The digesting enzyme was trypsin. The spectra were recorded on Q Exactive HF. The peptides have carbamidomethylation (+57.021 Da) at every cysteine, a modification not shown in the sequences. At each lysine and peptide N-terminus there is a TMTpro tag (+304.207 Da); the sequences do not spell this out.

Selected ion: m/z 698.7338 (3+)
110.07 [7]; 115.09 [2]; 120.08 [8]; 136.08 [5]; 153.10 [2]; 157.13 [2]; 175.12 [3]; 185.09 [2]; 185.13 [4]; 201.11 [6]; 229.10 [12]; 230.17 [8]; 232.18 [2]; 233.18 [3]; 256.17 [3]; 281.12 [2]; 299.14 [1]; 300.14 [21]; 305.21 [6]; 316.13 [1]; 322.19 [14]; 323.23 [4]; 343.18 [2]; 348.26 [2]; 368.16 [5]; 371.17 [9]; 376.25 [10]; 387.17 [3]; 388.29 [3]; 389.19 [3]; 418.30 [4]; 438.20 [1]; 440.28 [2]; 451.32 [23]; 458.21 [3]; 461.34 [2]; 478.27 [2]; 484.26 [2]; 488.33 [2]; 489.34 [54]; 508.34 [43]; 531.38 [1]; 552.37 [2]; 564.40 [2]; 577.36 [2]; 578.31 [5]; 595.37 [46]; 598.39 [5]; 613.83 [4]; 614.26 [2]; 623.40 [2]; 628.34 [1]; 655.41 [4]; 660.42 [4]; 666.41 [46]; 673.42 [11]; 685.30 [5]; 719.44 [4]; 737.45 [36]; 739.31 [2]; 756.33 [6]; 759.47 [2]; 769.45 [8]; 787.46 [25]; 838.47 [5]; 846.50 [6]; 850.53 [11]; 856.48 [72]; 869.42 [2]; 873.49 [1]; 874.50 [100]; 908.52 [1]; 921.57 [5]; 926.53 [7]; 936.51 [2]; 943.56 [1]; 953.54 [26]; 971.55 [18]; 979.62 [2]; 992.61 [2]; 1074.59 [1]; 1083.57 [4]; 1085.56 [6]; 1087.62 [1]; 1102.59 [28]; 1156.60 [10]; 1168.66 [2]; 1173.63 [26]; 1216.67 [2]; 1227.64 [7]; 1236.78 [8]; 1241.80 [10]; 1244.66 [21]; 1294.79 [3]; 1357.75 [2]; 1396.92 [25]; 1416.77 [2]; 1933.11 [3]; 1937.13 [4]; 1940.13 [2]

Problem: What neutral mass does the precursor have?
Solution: 2093.180 Da, obtained as 3 × (m/z − 1.00728).

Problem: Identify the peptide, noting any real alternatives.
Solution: ALPSNSPMAALAASGK
ID confidence: confident

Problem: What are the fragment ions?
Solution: internal-AL-CO = 157.13; internal-PS = 185.09; internal-AL = 185.13; internal-PM-CO = 201.11; internal-PM = 229.10; internal-AAL = 256.17; internal-PSN-H2O = 281.12; internal-PSN = 299.14; internal-PMA = 300.14; tag ion = 305.21; internal-SPM = 316.13; a1 = 348.26; internal-PMAA = 371.17; b1 = 376.25; internal-SPMA = 387.17; y1 = 451.32; a2 = 461.34; internal-PMAAL = 484.26; b2 = 489.34; y2 = 508.34; y3-H2O = 577.36; y3 = 595.37; internal-PSNSPM = 614.26; b4-H2O = 655.41; y4 = 666.41; b4 = 673.42; y5-H2O = 719.44; y5 = 737.45; a5 = 759.47; b5-H2O = 769.45; b5 = 787.46; a6 = 846.50; y6 = 850.53; b6-H2O = 856.48; b6 = 874.50; y7 = 921.57; a7 = 943.56; b7-H2O = 953.54; b7 = 971.55; y8 = 992.61; a8 = 1074.59; b8-NH3 = 1085.56; b8 = 1102.59; b9-NH3 = 1156.60; b9 = 1173.63; a10 = 1216.67; b10-NH3 = 1227.64; b10 = 1244.66; b11 = 1357.75

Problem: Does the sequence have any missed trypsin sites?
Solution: It has none.

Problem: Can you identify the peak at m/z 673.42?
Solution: The identity of the m/z 673.42 peak is b4: the first 4 residues (ALPS), charge 1+.